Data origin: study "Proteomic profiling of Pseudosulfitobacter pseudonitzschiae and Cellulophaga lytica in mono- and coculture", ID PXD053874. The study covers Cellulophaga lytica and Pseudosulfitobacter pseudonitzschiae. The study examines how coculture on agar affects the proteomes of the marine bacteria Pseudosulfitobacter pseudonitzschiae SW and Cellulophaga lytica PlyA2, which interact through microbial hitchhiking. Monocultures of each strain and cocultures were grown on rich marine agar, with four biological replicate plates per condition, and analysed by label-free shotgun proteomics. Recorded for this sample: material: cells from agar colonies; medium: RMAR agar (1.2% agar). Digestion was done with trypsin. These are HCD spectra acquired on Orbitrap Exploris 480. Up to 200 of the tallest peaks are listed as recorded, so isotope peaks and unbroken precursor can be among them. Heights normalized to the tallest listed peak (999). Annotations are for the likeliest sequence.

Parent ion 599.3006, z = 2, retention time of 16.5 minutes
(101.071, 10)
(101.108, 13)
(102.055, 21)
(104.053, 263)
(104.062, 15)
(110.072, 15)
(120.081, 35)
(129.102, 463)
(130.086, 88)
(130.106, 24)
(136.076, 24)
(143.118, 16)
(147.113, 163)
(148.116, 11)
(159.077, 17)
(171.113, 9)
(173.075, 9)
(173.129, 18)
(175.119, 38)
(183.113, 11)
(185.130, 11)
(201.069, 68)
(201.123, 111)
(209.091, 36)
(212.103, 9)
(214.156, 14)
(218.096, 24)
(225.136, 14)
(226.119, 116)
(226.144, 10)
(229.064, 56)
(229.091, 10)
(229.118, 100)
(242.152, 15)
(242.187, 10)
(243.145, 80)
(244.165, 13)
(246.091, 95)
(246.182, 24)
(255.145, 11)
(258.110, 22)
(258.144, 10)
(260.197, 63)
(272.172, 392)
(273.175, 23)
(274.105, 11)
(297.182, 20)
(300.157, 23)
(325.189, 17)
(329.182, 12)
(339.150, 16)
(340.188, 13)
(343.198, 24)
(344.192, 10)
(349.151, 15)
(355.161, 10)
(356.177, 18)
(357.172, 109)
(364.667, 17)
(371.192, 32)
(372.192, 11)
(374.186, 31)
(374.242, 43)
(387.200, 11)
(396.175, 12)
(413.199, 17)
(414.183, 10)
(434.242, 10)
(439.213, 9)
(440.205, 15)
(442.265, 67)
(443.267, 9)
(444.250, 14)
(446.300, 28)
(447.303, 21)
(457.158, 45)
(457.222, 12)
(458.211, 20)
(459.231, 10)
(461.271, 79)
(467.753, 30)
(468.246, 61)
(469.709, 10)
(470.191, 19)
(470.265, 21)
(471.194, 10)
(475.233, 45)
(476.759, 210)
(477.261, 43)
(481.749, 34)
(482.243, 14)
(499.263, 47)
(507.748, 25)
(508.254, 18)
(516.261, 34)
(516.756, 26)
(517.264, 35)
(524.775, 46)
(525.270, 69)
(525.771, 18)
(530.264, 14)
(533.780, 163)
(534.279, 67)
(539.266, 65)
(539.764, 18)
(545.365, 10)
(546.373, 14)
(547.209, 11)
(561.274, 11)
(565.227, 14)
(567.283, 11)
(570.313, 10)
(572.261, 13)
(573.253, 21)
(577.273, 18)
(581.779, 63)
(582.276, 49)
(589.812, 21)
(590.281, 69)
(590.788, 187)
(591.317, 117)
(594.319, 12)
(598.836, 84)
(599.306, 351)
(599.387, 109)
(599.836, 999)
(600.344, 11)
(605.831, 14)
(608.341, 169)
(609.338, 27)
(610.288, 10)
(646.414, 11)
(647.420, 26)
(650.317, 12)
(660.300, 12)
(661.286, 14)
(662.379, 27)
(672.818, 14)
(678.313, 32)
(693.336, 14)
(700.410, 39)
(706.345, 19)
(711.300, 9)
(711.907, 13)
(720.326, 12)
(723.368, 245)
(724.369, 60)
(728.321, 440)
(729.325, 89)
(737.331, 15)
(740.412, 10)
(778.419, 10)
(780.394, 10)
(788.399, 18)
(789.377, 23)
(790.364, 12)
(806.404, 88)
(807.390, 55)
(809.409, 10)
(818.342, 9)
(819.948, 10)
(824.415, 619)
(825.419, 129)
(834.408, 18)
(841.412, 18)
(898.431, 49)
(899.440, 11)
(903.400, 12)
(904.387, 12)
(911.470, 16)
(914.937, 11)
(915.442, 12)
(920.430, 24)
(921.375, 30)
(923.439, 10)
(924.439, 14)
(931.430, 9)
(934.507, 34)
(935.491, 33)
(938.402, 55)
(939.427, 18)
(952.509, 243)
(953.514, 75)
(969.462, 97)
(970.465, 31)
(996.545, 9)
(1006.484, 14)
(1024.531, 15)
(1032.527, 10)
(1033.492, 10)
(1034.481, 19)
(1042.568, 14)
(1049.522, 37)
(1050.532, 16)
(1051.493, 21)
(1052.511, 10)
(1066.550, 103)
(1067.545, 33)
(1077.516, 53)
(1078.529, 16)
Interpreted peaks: immonium K = 101.108, immonium M = 104.053, immonium F = 120.081, y_1-18 = 129.102, y_1-17 = 130.086, y_1-18 isotope = 130.106, y_1 = 147.113, y_1 isotope = 148.116, a_2 = 218.096, b_2-17 = 229.064, y_2-18 = 242.187, internal-NK = 243.145, b_2 = 246.091, y_2 = 260.197, internal-NKT = 344.192, internal-FSN = 349.151, b_3-18 = 356.177, b_3 = 374.186, y_3 = 374.242, y_4-17 = 444.250, b_4-18 = 457.222, b_4-17 = 458.211, y_4 = 461.271, y_8-18^2+ = 467.753, y_8-17^2+ = 468.246, b_8^2+ = 469.709, b_4 = 475.233, y_8^2+ = 476.759, y_8^2+ isotope = 477.261, y_9-18^2+ = 524.775, y_9-17^2+ = 525.270, y_9-17^2+ isotope = 525.771, y_9^2+ = 533.780, y_9^2+ isotope = 534.279, precursor-17^2+ = 590.788, y_5-17 = 591.317, y_5 = 608.341, y_5 isotope = 609.338, y_6-17 = 706.345, y_6 = 723.368, y_6 isotope = 724.369, b_6 = 737.331, y_7-18 = 806.404, y_7-17 = 807.390, y_7 = 824.415, y_7 isotope = 825.419, b_8-17 = 921.375, y_8-18 = 934.507, y_8-17 = 935.491, b_8 = 938.402, y_8 = 952.509, y_8 isotope = 953.514, y_9-17 = 1049.522, y_9-17 isotope = 1050.532, b_9 = 1051.493, y_9 = 1066.550, y_9 isotope = 1067.545
Best match: MNKTDFSNLK, probability 99%
Modified residues: none
Share of listed intensity explained: 47%
Organism: Cellulophaga lytica
Precursor neutral mass: 1196.587 Da
Order not fixed by the main ion series: none